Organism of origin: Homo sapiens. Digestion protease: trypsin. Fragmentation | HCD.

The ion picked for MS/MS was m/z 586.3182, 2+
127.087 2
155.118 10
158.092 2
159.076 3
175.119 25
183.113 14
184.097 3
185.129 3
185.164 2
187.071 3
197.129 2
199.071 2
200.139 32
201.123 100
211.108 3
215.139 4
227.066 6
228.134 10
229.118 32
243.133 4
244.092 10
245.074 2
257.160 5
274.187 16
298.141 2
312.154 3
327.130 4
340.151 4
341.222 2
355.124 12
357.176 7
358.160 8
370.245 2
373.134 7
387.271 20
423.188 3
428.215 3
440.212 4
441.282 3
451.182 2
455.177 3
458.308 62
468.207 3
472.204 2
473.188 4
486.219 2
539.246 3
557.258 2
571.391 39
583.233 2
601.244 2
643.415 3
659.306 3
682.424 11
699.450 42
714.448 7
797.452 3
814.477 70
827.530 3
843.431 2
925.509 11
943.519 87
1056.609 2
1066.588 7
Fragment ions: 201.123 [a2], 943.519 [y8], 814.477 [y7], 458.308 [y4], 699.450 [y6], 571.391 [y5], 229.118 [b2], 175.119 [y1], 387.271 [y3], 274.187 [y2], 355.124 [int(EDQ-H2O)], 925.509 [y8-H2O], 682.424 [y6-NH3], 244.092 [int(DQ)], 358.160 [b3], 373.134 [int(EDQ)], 357.176 [int(DQI)], 227.066 [int(ED-H2O)], 257.160 [y2-NH3], 243.133 [int(LE)], 340.151 [b3-H2O], 215.139 [int(LE-CO)], 473.188 [b4], 211.108 [b2-H2O], 797.452 [y7-NH3], 428.215 [int(DQIA)], 455.177 [b4-H2O], 185.129 [int(IA)], 441.282 [y4-NH3], 486.219 [int(LEDQ)], 245.074 [int(ED)], 370.245 [y3-NH3], 1056.609 [y9], 158.092 [y1-NH3], 583.233 [b5-H2O], 601.244 [b5]
Peptide: N[Deamidated]LEDQIALVR, 99%
PTMs: deamidation on N1; Molecular formula: C50H86N14O18; Measured neutral mass: 1170.622 Da; Stretches of unproven order: none